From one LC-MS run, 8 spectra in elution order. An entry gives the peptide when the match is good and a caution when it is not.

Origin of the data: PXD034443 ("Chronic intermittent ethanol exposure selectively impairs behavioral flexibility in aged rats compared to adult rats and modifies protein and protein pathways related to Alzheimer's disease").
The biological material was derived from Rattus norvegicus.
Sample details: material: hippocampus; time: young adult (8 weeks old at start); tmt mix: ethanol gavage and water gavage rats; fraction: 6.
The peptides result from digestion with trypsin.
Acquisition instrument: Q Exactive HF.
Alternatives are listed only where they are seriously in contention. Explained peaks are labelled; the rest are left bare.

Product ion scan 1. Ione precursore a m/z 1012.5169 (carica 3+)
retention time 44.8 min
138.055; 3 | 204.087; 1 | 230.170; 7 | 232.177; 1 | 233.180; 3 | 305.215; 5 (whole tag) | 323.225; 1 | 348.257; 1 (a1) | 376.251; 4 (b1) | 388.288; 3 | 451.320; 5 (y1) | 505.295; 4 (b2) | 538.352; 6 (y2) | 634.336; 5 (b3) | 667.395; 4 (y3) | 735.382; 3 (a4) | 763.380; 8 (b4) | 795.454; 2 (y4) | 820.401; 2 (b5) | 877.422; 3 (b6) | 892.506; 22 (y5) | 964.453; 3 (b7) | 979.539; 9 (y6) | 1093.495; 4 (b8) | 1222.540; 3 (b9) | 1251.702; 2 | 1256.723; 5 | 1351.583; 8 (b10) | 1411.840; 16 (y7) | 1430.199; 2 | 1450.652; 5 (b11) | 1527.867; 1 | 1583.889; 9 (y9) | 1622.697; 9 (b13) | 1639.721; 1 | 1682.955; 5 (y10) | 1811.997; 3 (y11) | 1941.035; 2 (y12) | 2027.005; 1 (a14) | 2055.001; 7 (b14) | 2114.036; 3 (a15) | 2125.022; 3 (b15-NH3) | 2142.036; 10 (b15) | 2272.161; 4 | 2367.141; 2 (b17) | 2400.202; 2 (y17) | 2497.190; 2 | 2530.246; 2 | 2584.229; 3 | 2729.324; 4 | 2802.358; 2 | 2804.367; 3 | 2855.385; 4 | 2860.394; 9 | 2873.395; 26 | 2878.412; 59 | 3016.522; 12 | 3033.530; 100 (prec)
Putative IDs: {"(+304.21)-AEEEGGSEEEVGDK(+304.21)SPQESK(+304.21) with an M+2 precursor": "99%"}
Calculated monoisotopic mass: 3032.5244 Da
Bond coverage: 18 of 19

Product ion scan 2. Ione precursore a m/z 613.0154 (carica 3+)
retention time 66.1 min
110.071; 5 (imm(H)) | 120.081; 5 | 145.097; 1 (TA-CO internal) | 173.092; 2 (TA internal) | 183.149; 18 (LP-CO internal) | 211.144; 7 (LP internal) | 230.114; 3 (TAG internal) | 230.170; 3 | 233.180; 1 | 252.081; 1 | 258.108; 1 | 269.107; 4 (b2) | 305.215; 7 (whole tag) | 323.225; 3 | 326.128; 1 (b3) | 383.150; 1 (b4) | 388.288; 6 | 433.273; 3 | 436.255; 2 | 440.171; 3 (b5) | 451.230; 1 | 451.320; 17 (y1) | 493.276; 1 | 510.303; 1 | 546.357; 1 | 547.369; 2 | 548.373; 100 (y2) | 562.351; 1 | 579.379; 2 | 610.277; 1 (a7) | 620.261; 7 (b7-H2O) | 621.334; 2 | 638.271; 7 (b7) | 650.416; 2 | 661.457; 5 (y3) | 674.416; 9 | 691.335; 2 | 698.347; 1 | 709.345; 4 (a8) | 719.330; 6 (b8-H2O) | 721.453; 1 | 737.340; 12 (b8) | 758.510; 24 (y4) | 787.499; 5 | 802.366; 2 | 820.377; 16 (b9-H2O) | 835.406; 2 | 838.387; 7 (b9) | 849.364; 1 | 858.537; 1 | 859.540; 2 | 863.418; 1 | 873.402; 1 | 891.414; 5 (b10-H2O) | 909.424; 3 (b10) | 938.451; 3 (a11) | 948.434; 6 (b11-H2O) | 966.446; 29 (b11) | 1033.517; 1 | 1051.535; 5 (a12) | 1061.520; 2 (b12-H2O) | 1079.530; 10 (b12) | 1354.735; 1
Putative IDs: {"MHGGGPTVTAGLPLPK(+304.21)": "99%"}
Calculated monoisotopic mass: 1836.0252 Da
Bond coverage: 13 of 15

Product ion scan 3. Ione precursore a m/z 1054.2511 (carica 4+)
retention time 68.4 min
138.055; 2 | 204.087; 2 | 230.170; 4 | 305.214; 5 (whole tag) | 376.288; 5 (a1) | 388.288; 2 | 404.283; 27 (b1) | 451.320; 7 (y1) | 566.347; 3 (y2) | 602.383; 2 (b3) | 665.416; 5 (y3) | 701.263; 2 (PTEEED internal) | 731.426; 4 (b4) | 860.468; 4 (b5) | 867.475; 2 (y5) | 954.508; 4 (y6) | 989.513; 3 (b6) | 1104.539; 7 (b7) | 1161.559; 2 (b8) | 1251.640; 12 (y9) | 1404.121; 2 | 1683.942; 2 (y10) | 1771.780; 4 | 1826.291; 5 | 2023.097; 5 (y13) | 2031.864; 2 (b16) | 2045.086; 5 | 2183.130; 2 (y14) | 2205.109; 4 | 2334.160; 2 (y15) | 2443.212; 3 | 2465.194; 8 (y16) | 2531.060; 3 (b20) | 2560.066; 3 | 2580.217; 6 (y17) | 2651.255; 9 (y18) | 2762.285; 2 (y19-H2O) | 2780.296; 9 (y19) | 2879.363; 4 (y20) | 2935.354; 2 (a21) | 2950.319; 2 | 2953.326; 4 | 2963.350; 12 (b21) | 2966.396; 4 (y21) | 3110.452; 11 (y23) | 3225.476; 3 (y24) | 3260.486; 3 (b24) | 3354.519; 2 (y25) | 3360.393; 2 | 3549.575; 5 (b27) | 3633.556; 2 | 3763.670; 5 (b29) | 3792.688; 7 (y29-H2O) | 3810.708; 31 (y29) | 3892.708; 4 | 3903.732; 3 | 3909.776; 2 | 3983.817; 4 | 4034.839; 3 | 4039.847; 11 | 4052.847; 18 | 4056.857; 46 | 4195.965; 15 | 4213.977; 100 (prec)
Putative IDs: {"(+304.21)-VPTEEEDGSSVEADMEC(+57.02)PNQK(+304.21)PAESSDVDK(+304.21) with a sodium ion in place of a proton (+21.982 Da); the site is not settled": "90%"}

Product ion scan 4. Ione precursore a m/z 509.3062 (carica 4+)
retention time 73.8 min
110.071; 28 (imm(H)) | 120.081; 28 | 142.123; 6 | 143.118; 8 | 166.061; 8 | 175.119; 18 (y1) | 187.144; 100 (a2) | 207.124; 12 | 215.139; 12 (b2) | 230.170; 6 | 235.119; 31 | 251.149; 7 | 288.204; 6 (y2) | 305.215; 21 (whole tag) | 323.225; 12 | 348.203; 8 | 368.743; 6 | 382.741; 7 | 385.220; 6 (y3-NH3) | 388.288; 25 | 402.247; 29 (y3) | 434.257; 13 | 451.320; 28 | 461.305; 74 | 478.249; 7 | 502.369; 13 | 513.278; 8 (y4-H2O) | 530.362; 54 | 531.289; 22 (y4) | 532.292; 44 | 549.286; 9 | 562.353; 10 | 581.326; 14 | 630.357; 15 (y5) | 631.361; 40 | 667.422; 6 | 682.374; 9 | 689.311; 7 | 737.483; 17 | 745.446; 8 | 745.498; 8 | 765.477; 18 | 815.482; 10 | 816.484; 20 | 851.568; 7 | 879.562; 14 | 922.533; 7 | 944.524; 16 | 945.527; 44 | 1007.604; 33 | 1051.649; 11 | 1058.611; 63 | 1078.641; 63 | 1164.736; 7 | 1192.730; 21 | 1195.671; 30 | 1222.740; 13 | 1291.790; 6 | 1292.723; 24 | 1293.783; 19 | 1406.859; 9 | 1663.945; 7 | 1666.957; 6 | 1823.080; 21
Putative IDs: {"TLPK(+304.21)PHLEAIVENLR": "98%"}
Calculated monoisotopic mass: 2033.1958 Da
Bond coverage: 6 of 14

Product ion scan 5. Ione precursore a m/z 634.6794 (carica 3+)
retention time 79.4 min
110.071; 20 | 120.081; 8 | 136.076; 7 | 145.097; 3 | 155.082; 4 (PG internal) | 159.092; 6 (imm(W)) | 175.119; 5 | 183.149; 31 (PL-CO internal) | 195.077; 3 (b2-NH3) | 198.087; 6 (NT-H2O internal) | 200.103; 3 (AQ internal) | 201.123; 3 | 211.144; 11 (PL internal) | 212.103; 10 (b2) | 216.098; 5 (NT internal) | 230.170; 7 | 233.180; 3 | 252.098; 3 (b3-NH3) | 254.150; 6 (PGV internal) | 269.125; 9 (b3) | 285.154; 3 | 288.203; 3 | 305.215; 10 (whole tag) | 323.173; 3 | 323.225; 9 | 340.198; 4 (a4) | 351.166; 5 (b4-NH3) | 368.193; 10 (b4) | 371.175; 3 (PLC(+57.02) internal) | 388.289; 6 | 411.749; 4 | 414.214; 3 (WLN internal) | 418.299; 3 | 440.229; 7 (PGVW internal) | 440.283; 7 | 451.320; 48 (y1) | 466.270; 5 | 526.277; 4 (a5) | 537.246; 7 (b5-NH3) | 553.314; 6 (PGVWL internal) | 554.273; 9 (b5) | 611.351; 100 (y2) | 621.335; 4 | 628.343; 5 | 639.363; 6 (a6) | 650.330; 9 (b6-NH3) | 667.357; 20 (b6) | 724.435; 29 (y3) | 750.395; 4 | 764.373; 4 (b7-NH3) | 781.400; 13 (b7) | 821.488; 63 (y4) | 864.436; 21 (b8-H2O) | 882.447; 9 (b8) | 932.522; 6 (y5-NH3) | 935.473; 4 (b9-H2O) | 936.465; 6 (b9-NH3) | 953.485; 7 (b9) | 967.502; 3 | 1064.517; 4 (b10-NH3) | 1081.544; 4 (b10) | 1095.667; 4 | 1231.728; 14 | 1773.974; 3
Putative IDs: {"NPGVWLNTAQPLC(+57.02)K(+304.21)": "99%"}
Calculated monoisotopic mass: 1901.0154 Da
Bond coverage: 12 of 13

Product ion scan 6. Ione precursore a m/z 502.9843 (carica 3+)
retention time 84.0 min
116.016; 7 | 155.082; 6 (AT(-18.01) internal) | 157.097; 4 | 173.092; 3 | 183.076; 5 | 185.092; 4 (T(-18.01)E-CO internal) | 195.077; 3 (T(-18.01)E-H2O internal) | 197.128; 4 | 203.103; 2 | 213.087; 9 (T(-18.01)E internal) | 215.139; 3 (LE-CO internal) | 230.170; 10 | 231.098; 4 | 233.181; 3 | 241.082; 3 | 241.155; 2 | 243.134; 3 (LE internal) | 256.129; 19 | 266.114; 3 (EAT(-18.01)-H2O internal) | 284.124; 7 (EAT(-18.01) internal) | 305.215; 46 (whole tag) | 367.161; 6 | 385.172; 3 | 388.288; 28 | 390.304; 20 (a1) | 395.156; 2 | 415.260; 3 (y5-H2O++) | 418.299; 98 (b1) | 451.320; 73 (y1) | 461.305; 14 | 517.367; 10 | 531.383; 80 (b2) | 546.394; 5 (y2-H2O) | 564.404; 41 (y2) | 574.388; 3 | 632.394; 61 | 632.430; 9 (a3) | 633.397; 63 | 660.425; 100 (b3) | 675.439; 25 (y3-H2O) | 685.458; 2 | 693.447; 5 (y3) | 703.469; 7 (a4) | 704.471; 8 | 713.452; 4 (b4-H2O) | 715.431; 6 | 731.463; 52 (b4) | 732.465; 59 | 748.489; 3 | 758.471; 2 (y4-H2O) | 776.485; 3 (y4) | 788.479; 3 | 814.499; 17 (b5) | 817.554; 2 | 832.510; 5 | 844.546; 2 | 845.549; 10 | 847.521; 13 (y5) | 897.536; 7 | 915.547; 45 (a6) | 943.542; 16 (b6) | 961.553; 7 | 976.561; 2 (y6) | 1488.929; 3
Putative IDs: {"(+304.21)-LLEAT(-18.01)ELK(+304.21)": "55%", "(+304.21)-LLEATE(-18.01)LK(+304.21)": "35%"}

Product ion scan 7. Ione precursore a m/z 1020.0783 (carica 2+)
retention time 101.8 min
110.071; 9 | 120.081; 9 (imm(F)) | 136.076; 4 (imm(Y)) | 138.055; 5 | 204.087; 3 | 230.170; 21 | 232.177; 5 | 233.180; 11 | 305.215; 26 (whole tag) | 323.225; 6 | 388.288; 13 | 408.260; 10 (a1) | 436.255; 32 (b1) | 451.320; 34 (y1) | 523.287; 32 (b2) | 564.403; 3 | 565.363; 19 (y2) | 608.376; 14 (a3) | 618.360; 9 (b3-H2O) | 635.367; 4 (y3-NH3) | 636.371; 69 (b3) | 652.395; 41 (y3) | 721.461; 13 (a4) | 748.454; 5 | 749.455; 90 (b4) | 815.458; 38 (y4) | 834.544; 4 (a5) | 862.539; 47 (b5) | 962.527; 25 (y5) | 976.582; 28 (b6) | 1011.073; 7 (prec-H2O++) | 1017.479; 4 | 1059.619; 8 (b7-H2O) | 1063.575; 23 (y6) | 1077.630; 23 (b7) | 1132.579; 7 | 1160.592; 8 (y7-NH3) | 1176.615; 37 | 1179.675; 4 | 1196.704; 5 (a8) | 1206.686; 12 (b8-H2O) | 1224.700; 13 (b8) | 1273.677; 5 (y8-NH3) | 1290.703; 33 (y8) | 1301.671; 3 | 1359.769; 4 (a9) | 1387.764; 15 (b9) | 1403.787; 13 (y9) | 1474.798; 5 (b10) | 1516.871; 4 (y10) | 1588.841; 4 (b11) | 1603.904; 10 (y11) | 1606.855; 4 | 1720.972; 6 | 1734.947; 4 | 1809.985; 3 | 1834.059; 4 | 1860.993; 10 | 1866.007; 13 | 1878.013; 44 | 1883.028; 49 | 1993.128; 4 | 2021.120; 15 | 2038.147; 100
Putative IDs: {"(+304.21)-MSLIINTFYSNK(+304.21)": "99%"}
Calculated monoisotopic mass: 2038.1418 Da
Bond coverage: 11 of 11

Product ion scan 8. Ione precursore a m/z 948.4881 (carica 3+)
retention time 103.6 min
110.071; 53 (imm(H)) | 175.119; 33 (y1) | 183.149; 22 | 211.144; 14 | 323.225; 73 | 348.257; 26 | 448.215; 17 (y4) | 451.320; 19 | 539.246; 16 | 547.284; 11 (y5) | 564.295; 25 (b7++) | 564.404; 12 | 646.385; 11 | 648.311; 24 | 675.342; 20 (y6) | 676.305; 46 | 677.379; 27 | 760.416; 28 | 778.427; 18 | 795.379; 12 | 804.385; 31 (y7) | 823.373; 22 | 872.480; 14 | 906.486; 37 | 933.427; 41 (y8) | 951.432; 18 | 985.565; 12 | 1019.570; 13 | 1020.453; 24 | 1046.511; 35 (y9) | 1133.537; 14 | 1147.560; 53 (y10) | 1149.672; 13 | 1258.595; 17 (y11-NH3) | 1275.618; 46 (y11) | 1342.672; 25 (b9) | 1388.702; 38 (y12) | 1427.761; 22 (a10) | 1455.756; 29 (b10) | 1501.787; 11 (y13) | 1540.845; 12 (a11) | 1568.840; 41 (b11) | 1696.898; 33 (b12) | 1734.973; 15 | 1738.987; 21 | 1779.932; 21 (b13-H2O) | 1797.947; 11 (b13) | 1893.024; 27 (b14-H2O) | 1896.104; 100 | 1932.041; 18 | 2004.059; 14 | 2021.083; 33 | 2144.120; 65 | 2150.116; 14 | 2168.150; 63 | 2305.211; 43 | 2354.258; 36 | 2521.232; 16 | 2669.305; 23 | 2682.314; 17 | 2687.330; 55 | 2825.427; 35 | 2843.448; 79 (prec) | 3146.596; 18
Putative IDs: {"(+304.21)-QALN(-17.03)EHFQSILQTLEEQVSGER": "40%", "(+304.21)-Q(-17.03)ALNEHFQSILQTLEEQVSGER": "30%"}